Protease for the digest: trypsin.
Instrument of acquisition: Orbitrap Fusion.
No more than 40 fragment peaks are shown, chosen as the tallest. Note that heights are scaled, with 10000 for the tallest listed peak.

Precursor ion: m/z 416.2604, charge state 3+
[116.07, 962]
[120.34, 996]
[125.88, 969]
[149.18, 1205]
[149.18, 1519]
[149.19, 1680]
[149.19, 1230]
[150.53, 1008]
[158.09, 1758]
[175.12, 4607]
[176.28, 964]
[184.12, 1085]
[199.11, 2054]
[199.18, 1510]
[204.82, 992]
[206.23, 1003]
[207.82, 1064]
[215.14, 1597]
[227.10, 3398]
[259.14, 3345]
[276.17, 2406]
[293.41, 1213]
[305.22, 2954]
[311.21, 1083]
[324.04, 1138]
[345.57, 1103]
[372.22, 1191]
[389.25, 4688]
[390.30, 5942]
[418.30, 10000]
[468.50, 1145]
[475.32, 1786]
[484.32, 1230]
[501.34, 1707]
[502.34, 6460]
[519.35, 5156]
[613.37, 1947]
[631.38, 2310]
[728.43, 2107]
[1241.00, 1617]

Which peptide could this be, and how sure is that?
1. (+304.21)-ITPELLTR: very strong

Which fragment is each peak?
b1 (418.30), y4 (502.34), a1 (390.30), b2 (519.35), y3 (389.25), y1 (175.12), internal PE (227.10), y2-NH3 (259.14), tag ion (305.22), y2 (276.17), y5 (631.38), y6 (728.43), internal TP (199.11), y5-H2O (613.37), y1-NH3 (158.09), b2-H2O (501.34), internal LT (215.14), y4-H2O (484.32), y3-NH3 (372.22)